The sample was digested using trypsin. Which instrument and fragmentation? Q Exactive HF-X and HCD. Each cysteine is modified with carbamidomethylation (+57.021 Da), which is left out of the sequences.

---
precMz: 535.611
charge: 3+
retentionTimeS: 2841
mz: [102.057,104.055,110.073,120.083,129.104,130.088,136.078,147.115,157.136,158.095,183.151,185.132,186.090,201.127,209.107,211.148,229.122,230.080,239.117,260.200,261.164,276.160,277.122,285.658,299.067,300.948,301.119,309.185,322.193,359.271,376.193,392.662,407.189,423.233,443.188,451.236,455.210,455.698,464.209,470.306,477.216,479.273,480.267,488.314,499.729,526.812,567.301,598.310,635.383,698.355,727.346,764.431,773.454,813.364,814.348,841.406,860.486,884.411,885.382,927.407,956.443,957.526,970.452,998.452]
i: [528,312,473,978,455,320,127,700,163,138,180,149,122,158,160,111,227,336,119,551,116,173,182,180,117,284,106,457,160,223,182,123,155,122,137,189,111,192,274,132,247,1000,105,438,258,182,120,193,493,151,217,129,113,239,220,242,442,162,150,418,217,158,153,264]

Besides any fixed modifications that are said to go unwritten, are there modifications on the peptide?
No modification to report.

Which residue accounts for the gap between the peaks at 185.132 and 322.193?
Peak-to-peak difference 137.061; matches histidine (H), residue mass 137.059.

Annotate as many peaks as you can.
147.115 = y1 +K; 260.200 = y2 +I; 359.271 = y3 +V; 488.314 = y4 +E; 635.383 = y5 +F; 764.431 = y6 +E; 185.132 = b2 +IA; 322.193 = b3 +H; 451.236 = b4 +E; 598.310 = b5 +F; 727.346 = b6 +E; 841.406 = b7 +N; 970.452 = b8 +E; 129.104 = y1-H2O; 130.088 = y1-NH3; 470.306 = y4-H2O; 477.216 = b8-NH3²⁺; 157.136 = a2; 376.193 = int FEV; 102.057 = Imm-E; 110.073 = Imm-H; 120.083 = Imm-F

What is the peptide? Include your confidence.
IAHEFENEFEVIK (99%)

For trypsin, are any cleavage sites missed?
Zero missed sites.

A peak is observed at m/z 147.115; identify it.
The peak at m/z 147.115 is y1: the last residue (K), charge 1+.

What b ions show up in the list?
b2, b3, b4, b5, b6, b7 and b8.